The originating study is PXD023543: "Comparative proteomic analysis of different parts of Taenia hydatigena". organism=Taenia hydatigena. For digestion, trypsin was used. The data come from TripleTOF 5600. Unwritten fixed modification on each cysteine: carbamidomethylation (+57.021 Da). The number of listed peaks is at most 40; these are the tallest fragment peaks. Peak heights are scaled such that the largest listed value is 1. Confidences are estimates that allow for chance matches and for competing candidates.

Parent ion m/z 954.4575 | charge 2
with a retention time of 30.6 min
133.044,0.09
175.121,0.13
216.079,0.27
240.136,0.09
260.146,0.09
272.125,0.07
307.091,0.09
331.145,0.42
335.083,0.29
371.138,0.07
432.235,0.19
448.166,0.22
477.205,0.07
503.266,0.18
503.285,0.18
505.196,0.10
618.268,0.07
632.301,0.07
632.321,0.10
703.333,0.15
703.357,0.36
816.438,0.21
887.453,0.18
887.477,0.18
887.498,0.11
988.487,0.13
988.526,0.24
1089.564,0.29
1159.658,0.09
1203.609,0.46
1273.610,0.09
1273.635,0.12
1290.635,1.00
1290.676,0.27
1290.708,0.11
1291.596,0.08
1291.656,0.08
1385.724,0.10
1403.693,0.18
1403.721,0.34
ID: ALCSICNTTAIAEAWAR
P(correct): 99%
Next best: none found
PTMs: only the fixed ones | Formula: C80H130N24O26S2
Peak identities:
m/z 133.044: C(cam) immonium
m/z 175.121: y1
m/z 272.125: internal AEA
m/z 432.235: y3
m/z 503.266: y4
m/z 632.321: y5
m/z 703.357: y6
m/z 816.438: y7
m/z 887.477: y8
m/z 988.526: y9
m/z 1089.564: y10
m/z 1203.609: y11